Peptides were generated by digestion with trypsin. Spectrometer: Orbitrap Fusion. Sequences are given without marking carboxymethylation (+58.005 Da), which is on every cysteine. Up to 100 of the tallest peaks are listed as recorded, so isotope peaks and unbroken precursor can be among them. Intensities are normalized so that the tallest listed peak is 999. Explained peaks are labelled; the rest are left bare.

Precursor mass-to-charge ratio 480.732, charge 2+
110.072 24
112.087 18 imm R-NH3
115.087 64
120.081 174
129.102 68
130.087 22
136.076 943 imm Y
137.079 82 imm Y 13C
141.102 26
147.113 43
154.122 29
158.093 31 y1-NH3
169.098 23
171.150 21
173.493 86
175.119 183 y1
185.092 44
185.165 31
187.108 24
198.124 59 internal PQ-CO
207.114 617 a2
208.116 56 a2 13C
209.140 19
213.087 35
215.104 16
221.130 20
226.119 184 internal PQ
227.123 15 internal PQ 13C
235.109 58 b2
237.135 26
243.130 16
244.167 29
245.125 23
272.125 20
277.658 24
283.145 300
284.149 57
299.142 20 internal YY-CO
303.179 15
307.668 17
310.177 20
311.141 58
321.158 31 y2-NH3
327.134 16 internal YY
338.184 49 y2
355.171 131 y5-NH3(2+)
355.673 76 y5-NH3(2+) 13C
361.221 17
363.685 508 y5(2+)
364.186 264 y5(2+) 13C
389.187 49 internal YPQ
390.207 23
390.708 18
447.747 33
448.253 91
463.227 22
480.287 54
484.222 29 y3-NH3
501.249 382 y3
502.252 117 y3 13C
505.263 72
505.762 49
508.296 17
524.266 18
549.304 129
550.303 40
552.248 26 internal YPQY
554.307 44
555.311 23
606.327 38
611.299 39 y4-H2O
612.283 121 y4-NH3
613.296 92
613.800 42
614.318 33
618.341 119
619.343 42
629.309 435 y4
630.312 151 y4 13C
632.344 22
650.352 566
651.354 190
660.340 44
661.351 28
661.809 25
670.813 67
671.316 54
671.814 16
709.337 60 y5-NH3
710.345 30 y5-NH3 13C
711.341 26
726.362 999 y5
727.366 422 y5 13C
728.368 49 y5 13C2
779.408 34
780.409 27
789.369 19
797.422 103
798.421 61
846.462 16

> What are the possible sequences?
{"AYPQYYR": "secure, 99%"}

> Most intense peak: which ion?
For m/z 726.362, the assignment is y5: the last 5 residues (PQYYR), charge 1+.

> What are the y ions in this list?
y1, y2, y3, y4 and y5.